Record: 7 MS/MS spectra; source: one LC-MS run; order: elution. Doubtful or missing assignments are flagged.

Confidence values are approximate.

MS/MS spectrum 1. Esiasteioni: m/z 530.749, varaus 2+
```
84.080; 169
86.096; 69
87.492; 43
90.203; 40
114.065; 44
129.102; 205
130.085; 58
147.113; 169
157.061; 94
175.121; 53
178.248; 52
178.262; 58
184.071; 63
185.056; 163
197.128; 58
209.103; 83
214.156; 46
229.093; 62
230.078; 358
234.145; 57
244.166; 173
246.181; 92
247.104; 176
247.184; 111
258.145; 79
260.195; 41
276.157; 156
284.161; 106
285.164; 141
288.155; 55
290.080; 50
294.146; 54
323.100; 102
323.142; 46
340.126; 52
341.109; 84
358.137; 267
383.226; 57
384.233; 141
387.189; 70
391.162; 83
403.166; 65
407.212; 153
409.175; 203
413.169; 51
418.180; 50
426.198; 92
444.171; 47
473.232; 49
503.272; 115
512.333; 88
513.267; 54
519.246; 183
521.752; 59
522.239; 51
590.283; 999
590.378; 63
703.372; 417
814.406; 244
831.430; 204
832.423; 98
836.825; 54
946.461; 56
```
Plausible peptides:
- NN[Deamidated]QIANEEK (confidence 50%)
- N[Deamidated]NQIANEEK (confidence 45%)
Too few site-determining ions to place the modification firmly.
Precursor neutral mass: 1059.483 Da
Peak labels, assuming the first:
m/z 590.283: y5
m/z 703.372: y6
m/z 230.078: b2
m/z 358.137: b3
m/z 814.406: y7-NH3
m/z 129.102: y1-H2O
m/z 831.430: y7
m/z 519.246: y4
m/z 147.113: y1
m/z 84.080: Imm-K-NH3
m/z 276.157: y2
m/z 407.212: y7-H2O++
m/z 341.109: b3-NH3
m/z 258.145: y2-H2O
m/z 387.189: y3-H2O
m/z 86.096: Imm-L/I
m/z 521.752: precursor-H2O++
m/z 130.085: y1-NH3
m/z 946.461: y8
m/z 340.126: b3-H2O
m/z 522.239: precursor-NH3++

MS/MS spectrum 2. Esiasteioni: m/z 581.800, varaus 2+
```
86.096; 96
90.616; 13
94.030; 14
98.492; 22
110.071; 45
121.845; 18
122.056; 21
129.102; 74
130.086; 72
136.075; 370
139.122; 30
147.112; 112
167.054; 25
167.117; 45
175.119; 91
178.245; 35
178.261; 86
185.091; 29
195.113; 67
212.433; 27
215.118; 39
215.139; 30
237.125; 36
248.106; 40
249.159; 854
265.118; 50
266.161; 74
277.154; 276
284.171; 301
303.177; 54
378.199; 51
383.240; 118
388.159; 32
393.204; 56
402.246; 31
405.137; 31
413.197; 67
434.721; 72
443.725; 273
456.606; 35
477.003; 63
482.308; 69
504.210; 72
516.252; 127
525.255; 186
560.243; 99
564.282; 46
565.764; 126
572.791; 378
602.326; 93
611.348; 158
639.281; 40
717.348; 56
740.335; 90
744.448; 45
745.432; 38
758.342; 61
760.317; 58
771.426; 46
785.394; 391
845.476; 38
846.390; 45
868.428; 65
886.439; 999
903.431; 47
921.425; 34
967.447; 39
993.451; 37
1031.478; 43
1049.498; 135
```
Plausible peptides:
- LYTC[+71.0371]EVVHK (confidence 90%)
Precursor neutral mass: 1161.585 Da
Peak labels:
m/z 886.439: y7
m/z 249.159: a2
m/z 785.394: y6
m/z 572.791: precursor-H2O++
m/z 136.075: Imm-Y
m/z 284.171: y2
m/z 277.154: b2
m/z 443.725: y7++
m/z 525.255: y8++
m/z 611.348: y5
m/z 1049.498: y8
m/z 516.252: y8-H2O++
m/z 383.240: y3
m/z 147.112: y1
m/z 86.096: Imm-L/I
m/z 266.161: y2-H2O
m/z 129.102: y1-H2O
m/z 504.210: internal-TC[+71.0371]EV
m/z 130.086: y1-NH3
m/z 434.721: y7-H2O++
m/z 482.308: y4
m/z 868.428: y7-H2O
m/z 393.204: y6++
m/z 378.199: b3
m/z 265.118: internal-YT
m/z 110.071: Imm-H
m/z 237.125: internal-YT-CO

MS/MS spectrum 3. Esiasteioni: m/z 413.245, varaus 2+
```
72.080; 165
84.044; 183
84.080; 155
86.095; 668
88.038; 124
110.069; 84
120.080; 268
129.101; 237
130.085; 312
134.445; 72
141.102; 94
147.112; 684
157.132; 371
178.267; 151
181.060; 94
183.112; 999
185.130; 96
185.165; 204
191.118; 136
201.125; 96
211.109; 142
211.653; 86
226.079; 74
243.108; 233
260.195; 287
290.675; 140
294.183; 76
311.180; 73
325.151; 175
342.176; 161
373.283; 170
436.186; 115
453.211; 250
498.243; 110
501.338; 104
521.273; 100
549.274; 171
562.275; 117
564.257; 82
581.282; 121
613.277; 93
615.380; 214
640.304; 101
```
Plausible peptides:
- [Acetyl]-APNQILK (confidence 85%)
Calculated mass: 824.4756 Da; Precursor neutral mass: 824.475 Da
Peak labels:
m/z 183.112: a2
m/z 147.112: y1
m/z 86.095: Imm-L/I
m/z 130.085: y1-NH3
m/z 260.195: y2
m/z 453.211: b4
m/z 129.101: y1-H2O
m/z 243.108: internal-NQ
m/z 615.380: y5
m/z 84.044: Imm-Q-NH3
m/z 325.151: b3
m/z 549.274: b5-NH3
m/z 373.283: y3
m/z 84.080: Imm-K-NH3
m/z 211.109: b2
m/z 436.186: b4-NH3
m/z 501.338: y4

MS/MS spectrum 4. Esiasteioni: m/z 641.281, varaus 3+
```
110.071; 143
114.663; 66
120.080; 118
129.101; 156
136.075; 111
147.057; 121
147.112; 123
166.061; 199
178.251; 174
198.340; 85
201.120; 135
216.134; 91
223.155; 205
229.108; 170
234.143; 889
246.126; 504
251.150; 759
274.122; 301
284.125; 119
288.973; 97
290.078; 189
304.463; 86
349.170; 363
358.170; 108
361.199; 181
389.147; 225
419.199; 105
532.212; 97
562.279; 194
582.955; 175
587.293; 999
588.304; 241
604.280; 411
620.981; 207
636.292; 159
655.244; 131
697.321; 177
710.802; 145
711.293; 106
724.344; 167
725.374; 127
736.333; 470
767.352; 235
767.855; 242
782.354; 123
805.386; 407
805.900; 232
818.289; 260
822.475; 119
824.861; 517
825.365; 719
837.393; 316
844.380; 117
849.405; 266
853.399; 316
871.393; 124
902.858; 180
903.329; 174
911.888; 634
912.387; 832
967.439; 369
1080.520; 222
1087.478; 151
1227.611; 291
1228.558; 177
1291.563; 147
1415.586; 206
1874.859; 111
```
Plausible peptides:
- VC[Propionamide]DIEYEQLC[Propionamide]NVDSK, carrying a sodium ion in place of a proton (+21.982 Da) at an undetermined site (confidence 40%)
Precursor neutral mass: 1920.821 Da
Peak labels:
m/z 234.143: y2
m/z 912.387: y14++ isotope
m/z 825.365: y13++ isotope
m/z 911.888: y14++
m/z 824.861: y13++
m/z 246.126: a2
m/z 736.333: y6
m/z 349.170: y3
m/z 274.122: b2
m/z 849.405: y7
m/z 767.855: y12++ isotope
m/z 767.352: y12++
m/z 389.147: b3
m/z 562.279: y5
m/z 129.101: y1-H2O
m/z 1291.563: y10
m/z 710.802: y11++
m/z 147.112: y1
m/z 136.075: Imm-Y
m/z 216.134: y2-H2O

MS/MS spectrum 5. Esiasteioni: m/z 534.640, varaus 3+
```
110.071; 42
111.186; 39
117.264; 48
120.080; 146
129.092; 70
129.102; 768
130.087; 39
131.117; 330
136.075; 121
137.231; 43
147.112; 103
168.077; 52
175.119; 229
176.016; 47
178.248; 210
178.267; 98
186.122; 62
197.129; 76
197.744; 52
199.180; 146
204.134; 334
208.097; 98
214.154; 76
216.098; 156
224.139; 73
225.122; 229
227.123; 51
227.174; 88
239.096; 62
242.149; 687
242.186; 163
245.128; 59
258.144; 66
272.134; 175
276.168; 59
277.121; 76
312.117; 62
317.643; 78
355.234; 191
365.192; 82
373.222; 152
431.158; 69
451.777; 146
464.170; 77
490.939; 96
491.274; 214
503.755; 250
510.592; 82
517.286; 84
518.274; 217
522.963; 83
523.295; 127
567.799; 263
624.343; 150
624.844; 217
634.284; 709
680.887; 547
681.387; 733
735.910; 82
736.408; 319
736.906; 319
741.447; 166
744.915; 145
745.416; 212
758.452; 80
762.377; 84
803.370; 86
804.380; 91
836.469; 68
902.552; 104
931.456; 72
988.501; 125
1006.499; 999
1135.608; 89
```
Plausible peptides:
- LQLLKPFKPW[Dioxidation]DGK (confidence 85%)
Calculated mass: 1600.8977 Da; Precursor neutral mass: 1600.898 Da
Peak labels:
m/z 1006.499: y8
m/z 129.102: y1-H2O
m/z 681.387: y11++ isotope
m/z 634.284: y5
m/z 242.149: b2
m/z 680.887: y11++
m/z 204.134: y2
m/z 736.408: y12-NH3++
m/z 736.906: y12-NH3++ isotope
m/z 567.799: y9++
m/z 503.755: y8++
m/z 225.122: b2-NH3
m/z 624.844: y10++ isotope
m/z 745.416: y12++ isotope
m/z 355.234: b3
m/z 242.186: internal-LK
m/z 373.222: internal-KPF
m/z 624.343: y10++
m/z 120.080: Imm-F
m/z 199.180: internal-LL-CO
m/z 744.915: y12++
m/z 988.501: y8-H2O
m/z 147.112: y1
m/z 227.174: internal-LL
m/z 803.370: internal-PFKPW[Dioxidation]D
m/z 762.377: y6
m/z 735.910: y12-H2O++
m/z 317.643: y5++
m/z 214.154: a2
m/z 224.139: b2-H2O
m/z 431.158: internal-PW[Dioxidation]D
m/z 186.122: y2-H2O
m/z 245.128: internal-PF
m/z 276.168: internal-FK
m/z 130.087: y1-NH3

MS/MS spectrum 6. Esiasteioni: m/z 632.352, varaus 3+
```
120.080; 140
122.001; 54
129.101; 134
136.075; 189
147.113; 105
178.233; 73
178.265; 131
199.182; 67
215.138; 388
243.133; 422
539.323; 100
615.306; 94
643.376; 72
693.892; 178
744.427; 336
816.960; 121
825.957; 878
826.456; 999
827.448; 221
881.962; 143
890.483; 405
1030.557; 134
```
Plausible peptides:
- IEYTTVRPLSSELSGLK isolated at M+2 (confidence 90%)
Calculated mass: 1892.0255 Da; Precursor neutral mass: 1894.034 Da (M+2 peak)
Peak labels:
m/z 826.456: y15++ isotope
m/z 825.957: y15++
m/z 243.133: b2
m/z 890.483: y16++
m/z 215.138: a2
m/z 744.427: y14++
m/z 136.075: Imm-Y
m/z 693.892: y13++
m/z 881.962: y16-NH3++
m/z 1030.557: y10
m/z 129.101: y1-H2O
m/z 816.960: y15-H2O++
m/z 147.113: y1
m/z 643.376: y12++

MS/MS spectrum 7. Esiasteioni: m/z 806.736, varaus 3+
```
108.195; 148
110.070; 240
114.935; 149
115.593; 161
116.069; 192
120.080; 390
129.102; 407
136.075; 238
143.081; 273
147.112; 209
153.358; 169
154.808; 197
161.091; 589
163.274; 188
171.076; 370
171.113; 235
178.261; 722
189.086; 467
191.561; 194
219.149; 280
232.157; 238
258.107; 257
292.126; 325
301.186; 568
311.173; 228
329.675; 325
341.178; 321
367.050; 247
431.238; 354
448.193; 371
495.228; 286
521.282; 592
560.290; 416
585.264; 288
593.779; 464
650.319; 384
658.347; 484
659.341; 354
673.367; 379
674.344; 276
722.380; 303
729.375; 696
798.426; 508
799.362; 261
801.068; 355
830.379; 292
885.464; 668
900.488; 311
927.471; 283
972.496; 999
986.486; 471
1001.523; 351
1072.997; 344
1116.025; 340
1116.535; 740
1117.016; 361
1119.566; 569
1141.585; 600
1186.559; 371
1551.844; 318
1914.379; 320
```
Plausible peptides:
- KDNHATYQLDLFSGVAHGFAAR (confidence 90%)
Calculated mass: 2417.1876 Da; Precursor neutral mass: 2417.186 Da
Peak labels:
m/z 972.496: y10
m/z 729.375: y7
m/z 885.464: y9
m/z 521.282: y5
m/z 1119.566: y11
m/z 658.347: y6
m/z 593.779: b10++
m/z 560.290: y11++
m/z 120.080: Imm-F
m/z 650.319: b11++
m/z 1186.559: b10
m/z 171.076: b3-NH3++
m/z 801.068: precursor-NH3+++
m/z 292.126: internal-YQ
m/z 329.675: y6++
m/z 722.380: y14-NH3++
m/z 830.379: b7
m/z 585.264: b10-NH3++
m/z 495.228: b4
m/z 674.344: y13++
m/z 143.081: internal-AA
m/z 110.070: Imm-H
m/z 136.075: Imm-Y
m/z 171.113: internal-VA

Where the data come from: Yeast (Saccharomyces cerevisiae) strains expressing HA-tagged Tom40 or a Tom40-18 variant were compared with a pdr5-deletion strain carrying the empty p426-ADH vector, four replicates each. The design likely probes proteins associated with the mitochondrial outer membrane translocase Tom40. Recorded for this sample: organism: Saccharomyces cerevisiae. Proteins were cut into peptides with trypsin. MS/MS fragmentation: HCD.